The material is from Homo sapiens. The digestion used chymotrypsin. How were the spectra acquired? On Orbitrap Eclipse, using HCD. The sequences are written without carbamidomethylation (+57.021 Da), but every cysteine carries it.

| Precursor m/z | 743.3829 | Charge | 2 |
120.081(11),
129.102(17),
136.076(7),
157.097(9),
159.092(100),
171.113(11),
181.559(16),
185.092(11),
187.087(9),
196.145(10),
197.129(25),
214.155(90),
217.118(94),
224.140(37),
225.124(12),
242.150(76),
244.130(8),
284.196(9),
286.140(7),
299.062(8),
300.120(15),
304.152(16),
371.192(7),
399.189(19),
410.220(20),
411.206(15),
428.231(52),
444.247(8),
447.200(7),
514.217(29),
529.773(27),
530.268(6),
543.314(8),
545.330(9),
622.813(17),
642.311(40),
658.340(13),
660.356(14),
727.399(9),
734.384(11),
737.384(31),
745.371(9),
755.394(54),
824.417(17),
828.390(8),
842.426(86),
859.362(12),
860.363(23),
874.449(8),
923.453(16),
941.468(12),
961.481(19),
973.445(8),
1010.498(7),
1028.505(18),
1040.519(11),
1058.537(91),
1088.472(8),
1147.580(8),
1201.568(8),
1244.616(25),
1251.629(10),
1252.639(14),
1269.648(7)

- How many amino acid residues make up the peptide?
  13 amino acid residues.

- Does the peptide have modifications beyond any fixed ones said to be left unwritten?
  No.

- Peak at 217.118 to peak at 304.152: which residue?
  The gap equals 87.034 and corresponds to serine (S), which has a residue mass of 87.032.

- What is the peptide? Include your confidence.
  - QLWPSDVDKLSPT 0.99

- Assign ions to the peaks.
  immonium W (159.092); y2 (217.118); y10 (1058.537); a2 (214.155); b2 (242.150); b3 (428.231); int(PSDVDK) (642.311); b2-H2O (224.140); int(PSDVD) (514.217); y10 2+ (529.773); y11 (1244.616); b3-H2O (410.220); int(PSDV) (399.189); y9 (961.481); y11 2+ (622.813); y3 (304.152); int(PSD) (300.120); b3-NH3 (411.206); y6 (660.356); b11-H2O 13C (1252.639); b2-NH3 (225.124); int(PS) (185.092); p-H2O 2+ (734.384); y10-H2O (1040.519); b11-H2O (1251.629); y5 (545.330); int(PS-CO) (157.097); int(DKLS) (444.247); y8 (874.449); int(DK) (244.130); y3-H2O (286.140); b11 (1269.648)